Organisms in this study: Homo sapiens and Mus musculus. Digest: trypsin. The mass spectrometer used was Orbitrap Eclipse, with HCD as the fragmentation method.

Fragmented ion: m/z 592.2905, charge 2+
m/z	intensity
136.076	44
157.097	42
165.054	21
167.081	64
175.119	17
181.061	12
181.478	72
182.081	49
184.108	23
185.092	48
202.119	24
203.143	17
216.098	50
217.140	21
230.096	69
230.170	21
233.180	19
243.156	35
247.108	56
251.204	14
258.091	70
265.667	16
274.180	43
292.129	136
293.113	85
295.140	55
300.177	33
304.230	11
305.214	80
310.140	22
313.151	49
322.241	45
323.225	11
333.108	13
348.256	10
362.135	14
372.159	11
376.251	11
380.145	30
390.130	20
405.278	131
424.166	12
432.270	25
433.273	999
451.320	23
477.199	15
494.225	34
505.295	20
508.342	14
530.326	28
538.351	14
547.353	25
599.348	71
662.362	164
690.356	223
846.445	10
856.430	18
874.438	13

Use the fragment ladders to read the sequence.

Precursor m/z = 592.2905, charge = 2+, neutral mass = 1182.566 Da.

From a start of water plus a proton (19.018), the y ions read from the C-terminal end:
y1 182.081: +163.063 = Y
y2 310.140: +128.059 = Q
y4 494.225: +184.085 = a gap, perhaps P + S
From the last y ion to the whole peptide (MH+): 689.35 = a gap that this step does not resolve

b-ion series, N-terminus onward, starting at 1.007 (a proton):
b1 433.273: +432.266 = Q with the terminal +304.21
b2 530.326: +97.053 = P
b3 690.356: +160.030 = C(+57.02)
b5 874.438: +184.082 = a gap, perhaps P + S
(MH+ - H2O) less the final b ion: 291.13 = a gap, perhaps Q + Y

What the steps support is (tmtpro)-QPC(cam)<184.082>QY; they leave the rest open.

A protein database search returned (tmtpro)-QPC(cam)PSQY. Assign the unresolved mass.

184.082 = PS (calculated 184.085)
Whole peptide: calculated 1182.566 Da, measured 1182.566.

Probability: 95%
Annotation: 136.076 -> immonium Y; 157.097 -> internal-PS-CO; 167.081 -> internal-PS-H2O; 182.081 -> y1; 185.092 -> internal-PS; 216.098 -> internal-SQ; 230.096 -> internal-PC(cam)-CO; 258.091 -> internal-PC(cam); 292.129 -> y2-H2O; 293.113 -> y2-NH3; 295.140 -> internal-PSQ-H2O; 305.214 -> whole tag; 310.140 -> y2; 313.151 -> internal-PSQ; 380.145 -> y3-NH3; 405.278 -> a1; 433.273 -> b1; 477.199 -> y4-NH3; 494.225 -> y4; 530.326 -> b2; 662.362 -> a3; 690.356 -> b3; 846.445 -> a5; 856.430 -> b5-H2O; 874.438 -> b5